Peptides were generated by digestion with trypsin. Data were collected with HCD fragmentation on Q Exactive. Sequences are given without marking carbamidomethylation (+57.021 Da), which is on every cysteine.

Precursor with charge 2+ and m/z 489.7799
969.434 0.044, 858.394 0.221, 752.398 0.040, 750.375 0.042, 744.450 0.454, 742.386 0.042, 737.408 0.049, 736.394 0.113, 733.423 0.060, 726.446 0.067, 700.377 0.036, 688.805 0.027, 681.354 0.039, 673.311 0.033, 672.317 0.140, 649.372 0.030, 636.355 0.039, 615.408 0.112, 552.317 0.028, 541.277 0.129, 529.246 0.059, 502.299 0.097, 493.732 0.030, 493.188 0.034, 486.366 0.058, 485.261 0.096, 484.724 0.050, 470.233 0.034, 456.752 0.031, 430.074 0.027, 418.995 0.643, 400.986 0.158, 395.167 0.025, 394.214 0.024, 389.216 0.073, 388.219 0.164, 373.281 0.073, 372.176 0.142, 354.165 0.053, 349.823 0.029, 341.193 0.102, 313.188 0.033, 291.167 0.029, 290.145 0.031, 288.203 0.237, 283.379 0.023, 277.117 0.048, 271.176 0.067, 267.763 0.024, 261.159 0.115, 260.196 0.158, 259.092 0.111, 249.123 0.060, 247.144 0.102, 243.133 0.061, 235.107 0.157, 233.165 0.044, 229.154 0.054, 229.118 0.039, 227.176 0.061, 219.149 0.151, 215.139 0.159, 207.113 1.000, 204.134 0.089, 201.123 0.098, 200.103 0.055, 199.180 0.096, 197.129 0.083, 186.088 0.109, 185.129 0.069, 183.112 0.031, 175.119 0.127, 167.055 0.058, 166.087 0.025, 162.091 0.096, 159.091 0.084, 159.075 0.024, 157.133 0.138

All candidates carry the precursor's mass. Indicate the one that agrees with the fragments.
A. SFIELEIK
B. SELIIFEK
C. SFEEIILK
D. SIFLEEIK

Choice C, SFEEIILK. Ion types: b and y; matched: 3 for A, 0 for B, 7 for C and 2 for D.

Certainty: 0.99
Assigned peaks: 207.11 = a2+ | 744.45 = y6+ | 260.20 = y2+ | 235.11 = b2+ | 372.18 = internal-EEI | 615.41 = y5+ | 485.26 = internal-EEII | 373.28 = y3+ | 726.45 = y6-H2O+ | 486.37 = y4+ | 354.17 = internal-EEI-H2O | 493.19 = b4+
Further peaks fit a co-eluting peptide: GGAILAQWMAEHGK/3 at m/z 490.25, with 186.09 = b3+ | 204.13 = y2+ | 341.19 = y3+ | 470.23 = y4+ | 672.32 = y6+ | 858.39 = y7+